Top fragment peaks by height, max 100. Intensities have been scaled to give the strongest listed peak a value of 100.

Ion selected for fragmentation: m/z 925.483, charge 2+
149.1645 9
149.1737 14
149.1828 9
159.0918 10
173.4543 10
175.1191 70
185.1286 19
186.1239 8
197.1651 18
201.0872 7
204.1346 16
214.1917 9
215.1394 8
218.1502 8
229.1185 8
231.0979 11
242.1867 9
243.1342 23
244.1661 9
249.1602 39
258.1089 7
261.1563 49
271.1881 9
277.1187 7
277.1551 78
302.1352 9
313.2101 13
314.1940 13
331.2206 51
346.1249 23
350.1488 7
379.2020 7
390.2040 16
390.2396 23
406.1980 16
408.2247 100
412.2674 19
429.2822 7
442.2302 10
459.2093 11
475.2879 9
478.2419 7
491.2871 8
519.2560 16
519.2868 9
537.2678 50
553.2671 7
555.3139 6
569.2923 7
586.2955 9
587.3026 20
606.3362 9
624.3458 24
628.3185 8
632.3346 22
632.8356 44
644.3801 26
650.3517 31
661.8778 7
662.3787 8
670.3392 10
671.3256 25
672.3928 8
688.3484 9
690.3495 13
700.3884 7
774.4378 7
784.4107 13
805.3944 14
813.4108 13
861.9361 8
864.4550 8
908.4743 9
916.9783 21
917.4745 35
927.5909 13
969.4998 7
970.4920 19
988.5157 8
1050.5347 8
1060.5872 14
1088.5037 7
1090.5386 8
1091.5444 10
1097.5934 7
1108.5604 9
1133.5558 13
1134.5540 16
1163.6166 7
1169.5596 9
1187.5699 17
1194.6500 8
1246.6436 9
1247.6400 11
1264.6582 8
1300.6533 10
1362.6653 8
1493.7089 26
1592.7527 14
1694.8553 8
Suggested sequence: KITEDLYWIGANDRR
Conf.: 0.90
Close rivals: none
PTMs: none | Chemical formula: C82H128N24O25 | Theoretical neutral mass: 1848.9482 Da | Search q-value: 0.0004 | Protein: Metallo-beta-lactamase domain protein (HMPREF0397_1186, D5RDA1) | Position in protein: 6-20 | Protein's organism: Fusobacterium nucleatum | Precursor neutral mass: 1848.951 Da
Explained peaks:
175.1191 → y1
331.2206 → y2
688.3484 → y6
632.3346 → y10(2+)
242.1867 → b2
587.3026 → b5
700.3884 → b6
313.2101 → y2-18
314.1940 → y2-17
670.3392 → y6-18
671.3256 → y6-17
784.4107 → y7-17
969.4998 → y8-18
970.4920 → y8-17
1133.5558 → y9-17
1246.6436 → y10-17
569.2923 → b5-18
214.1917 → a2
672.3928 → a6
346.1249 → internal TED
459.2093 → internal ITED
159.0918 → W immonium
1134.5540 → y9-17 13C
1247.6400 → y10-17 13C

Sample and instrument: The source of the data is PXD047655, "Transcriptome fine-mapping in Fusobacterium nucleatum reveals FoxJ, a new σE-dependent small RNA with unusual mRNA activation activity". The origin of the sample is Fusobacterium nucleatum subsp. nucleatum ATCC 23726. The sample: strain: ATCC 23726; material: cells; genome: NZ_CP028109.1. The peptides result from digestion with trypsin. MS/MS on Orbitrap Fusion, fragmentation by HCD.